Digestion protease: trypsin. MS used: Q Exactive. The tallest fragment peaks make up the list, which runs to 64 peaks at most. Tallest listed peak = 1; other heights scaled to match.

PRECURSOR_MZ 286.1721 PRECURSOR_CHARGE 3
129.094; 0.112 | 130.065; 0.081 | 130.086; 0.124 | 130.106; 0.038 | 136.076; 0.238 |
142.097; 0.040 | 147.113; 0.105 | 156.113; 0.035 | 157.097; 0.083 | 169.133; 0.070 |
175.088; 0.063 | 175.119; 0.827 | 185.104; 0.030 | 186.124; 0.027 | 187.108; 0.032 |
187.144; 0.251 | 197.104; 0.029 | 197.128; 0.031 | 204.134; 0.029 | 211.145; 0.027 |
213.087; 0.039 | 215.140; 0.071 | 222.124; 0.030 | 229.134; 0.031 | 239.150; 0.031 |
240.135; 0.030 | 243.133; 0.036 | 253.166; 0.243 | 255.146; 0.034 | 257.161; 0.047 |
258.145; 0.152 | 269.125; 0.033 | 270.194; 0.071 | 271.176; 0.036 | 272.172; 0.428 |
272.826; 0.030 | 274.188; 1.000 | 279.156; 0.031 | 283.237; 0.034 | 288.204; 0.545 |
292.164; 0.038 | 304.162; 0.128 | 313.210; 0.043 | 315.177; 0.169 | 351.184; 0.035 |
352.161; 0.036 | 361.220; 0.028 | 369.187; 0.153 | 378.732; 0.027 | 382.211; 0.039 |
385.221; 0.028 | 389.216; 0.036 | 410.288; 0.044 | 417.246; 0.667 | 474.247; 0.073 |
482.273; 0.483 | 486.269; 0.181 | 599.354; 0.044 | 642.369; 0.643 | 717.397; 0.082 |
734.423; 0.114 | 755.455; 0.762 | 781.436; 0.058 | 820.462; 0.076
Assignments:
y2: 274.188
y1: 175.119
y6: 755.455
y5: 642.369
int IRPD: 482.273
a2: 187.144
y4: 486.269
int RPD: 369.187
b2: 215.140
int IR: 270.194
y2-NH3: 257.161
int PD: 213.087
b5^2: 292.164
y3: 389.216
b2-H2O: 197.128
b3^2: 186.124
Proposed peptide: TIRPDVR
Confidence: very strong
Modifications: none
Chemical formula: C36H65N13O11
Calculated monoisotopic mass: 855.4926 Da
Precursor error: +2.1 ppm
Matched intensity: 51%
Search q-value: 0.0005
Precursor neutral mass: 855.494 Da